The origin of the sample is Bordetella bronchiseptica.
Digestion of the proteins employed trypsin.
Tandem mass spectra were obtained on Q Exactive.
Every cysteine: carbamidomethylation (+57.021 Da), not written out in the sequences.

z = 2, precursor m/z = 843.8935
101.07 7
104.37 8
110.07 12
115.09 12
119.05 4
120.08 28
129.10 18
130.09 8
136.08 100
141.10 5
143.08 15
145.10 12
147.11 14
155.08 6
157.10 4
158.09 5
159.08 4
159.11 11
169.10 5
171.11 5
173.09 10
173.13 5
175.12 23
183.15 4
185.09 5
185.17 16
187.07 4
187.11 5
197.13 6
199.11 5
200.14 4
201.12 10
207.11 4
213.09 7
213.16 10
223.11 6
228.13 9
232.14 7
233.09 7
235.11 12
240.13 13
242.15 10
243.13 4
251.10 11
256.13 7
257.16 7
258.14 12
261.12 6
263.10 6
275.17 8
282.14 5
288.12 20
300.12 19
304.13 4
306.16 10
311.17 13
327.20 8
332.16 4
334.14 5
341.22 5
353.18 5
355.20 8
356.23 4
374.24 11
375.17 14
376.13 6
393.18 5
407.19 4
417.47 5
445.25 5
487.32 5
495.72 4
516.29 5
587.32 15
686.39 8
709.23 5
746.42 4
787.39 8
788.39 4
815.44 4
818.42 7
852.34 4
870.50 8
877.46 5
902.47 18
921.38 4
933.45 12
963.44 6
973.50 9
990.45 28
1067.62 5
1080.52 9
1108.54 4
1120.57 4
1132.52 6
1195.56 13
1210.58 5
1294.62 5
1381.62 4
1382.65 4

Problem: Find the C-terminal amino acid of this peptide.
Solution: The residue is lysine (K).

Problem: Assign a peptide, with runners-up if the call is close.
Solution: AAYSVDFDSDELVQK (high)

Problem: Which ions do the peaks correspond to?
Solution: y1 at 147.11, y2 at 275.17, y3 at 374.24, y4 at 487.32, y7 at 818.42, y8 at 933.45, y9 at 1080.52, y10 at 1195.56, y11 at 1294.62, y12 at 1381.62, b2 at 143.08, b4 at 393.18, y1-H2O at 129.10, y1-NH3 at 130.09, y2-H2O at 257.16, y2-NH3 at 258.14, b4-H2O at 375.17, a2 at 115.09, internal LVQ at 341.22, imm(Q) at 101.07, imm(F) at 120.08, imm(Y) at 136.08